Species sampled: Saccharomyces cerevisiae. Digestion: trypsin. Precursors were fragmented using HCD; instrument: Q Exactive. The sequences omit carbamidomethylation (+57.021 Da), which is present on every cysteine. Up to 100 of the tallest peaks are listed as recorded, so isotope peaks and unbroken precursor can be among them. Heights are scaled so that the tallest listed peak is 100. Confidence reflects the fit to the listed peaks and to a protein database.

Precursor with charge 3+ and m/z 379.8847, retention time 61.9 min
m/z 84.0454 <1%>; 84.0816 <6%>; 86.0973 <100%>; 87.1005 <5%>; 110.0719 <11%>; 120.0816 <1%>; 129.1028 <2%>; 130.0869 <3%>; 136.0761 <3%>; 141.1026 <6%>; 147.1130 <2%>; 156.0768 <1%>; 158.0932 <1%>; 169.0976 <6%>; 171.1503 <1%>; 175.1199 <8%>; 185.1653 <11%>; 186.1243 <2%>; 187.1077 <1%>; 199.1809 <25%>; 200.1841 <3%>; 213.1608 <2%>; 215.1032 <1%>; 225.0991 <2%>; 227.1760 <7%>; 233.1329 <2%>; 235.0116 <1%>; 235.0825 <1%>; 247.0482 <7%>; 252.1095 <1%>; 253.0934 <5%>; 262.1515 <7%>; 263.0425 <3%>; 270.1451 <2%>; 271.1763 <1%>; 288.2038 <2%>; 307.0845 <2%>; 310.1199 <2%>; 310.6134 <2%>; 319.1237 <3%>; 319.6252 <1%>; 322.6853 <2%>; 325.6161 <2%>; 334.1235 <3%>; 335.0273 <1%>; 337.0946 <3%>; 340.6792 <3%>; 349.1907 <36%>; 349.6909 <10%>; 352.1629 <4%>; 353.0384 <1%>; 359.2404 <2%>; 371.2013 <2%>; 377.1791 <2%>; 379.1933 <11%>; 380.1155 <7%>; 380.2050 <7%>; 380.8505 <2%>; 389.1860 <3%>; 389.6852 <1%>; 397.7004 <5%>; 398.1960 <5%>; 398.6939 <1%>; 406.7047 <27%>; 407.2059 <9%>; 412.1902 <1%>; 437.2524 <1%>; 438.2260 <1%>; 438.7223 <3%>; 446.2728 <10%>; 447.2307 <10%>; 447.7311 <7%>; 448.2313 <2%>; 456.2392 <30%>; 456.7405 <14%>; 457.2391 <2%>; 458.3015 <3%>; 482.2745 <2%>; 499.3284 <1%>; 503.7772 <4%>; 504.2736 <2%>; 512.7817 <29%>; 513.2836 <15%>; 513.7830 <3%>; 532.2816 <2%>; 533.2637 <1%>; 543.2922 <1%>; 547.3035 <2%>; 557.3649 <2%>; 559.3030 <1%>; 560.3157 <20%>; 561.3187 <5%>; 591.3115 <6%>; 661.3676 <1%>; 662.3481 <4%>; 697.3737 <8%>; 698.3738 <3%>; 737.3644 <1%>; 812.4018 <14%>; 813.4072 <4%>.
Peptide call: ILVDHNSALR (prob. 99%)
Mass error: +1.8 ppm
Matched intensity: 75%
Bond coverage: 9 of 9
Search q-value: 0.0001
Observed mass: 1136.632 Da
Stretches of unproven order: none
Peak labels: {"86.0973": "imm(L/I)", "87.1005": "imm(L/I) 13C", "110.0719": "imm(H)", "158.0932": "y1-17", "175.1199": "y1", "185.1653": "LV-28 internal", "187.1077": "VD-28 internal", "199.1809": "a2", "200.1841": "a2 13C", "213.1608": "LV internal", "215.1032": "VD internal", "225.0991": "DH-28 internal", "227.1760": "b2", "252.1095": "HN internal", "253.0934": "DH internal", "271.1763": "y2-17", "288.2038": "y2", "340.6792": "y6-17^2", "349.1907": "y6^2", "349.6909": "y6^2 13C", "352.1629": "VDH internal", "359.2404": "y3", "397.7004": "y7-18^2", "398.1960": "y7-17^2", "398.6939": "y7-17^2 13C", "406.7047": "y7^2", "407.2059": "y7^2 13C", "446.2728": "y4", "447.2307": "y8-18^2", "447.7311": "y8-18^2 13C", "448.2313": "y8-18^2 13C2", "456.2392": "y8^2", "456.7405": "y8^2 13C", "457.2391": "y8^2 13C2", "503.7772": "y9-18^2", "512.7817": "y9^2", "513.2836": "y9^2 13C", "513.7830": "y9^2 13C2", "543.2922": "y5-17", "560.3157": "y5", "561.3187": "y5 13C", "697.3737": "y6", "698.3738": "y6 13C", "812.4018": "y7", "813.4072": "y7 13C"}